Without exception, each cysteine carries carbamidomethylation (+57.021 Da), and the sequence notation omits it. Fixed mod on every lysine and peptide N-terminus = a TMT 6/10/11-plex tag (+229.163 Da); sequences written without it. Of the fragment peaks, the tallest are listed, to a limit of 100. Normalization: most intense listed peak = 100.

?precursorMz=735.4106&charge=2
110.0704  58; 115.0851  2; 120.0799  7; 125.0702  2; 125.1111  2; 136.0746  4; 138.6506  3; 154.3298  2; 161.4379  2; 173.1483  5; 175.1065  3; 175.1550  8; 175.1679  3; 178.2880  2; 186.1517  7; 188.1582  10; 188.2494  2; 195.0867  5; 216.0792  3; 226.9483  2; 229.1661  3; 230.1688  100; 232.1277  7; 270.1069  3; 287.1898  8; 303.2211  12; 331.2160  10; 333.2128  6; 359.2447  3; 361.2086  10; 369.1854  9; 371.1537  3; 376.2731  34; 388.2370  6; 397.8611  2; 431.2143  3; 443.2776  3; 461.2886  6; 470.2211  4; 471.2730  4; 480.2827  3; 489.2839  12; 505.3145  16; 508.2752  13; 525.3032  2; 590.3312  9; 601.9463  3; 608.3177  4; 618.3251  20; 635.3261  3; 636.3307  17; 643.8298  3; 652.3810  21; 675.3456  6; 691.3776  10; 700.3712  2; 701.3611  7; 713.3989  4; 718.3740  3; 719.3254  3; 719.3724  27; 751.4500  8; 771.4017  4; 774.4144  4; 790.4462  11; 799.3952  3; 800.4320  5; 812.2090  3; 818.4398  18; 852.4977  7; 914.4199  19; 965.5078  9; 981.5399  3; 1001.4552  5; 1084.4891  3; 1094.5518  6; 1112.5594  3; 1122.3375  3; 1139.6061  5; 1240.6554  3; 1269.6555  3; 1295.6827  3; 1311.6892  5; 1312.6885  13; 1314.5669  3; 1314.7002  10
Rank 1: TGTETVFEK
Match probability: 99%
PTMs: only the fixed ones
Theoretical neutral mass: 1468.8179 Da
Explained intensity: 52%
Cleavages seen: 8 of 8
Observed mass: 1468.807 Da
Stretches of unproven order: none
Peak assignments: 120.08 = F immonium; 230.17 = whole tag; 303.22 = a(1); 331.22 = b(1); 359.24 = y(1)-NH3; 376.27 = y(1); 388.24 = b(2); 461.29 = a(3); 471.27 = b(3)-H2O; 489.28 = b(3); 505.31 = y(2); 590.33 = a(4); 618.33 = b(4); 652.38 = y(3); 691.38 = a(5); 701.36 = b(5)-H2O; 719.37 = b(5); 751.45 = y(4); 790.45 = a(6); 800.43 = b(6)-H2O; 818.44 = b(6); 852.50 = y(5); 965.51 = b(7); 981.54 = y(6); 1094.55 = b(8); 1139.61 = y(8)

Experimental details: Proteins were digested with trypsin. Note that fragmentation was by HCD.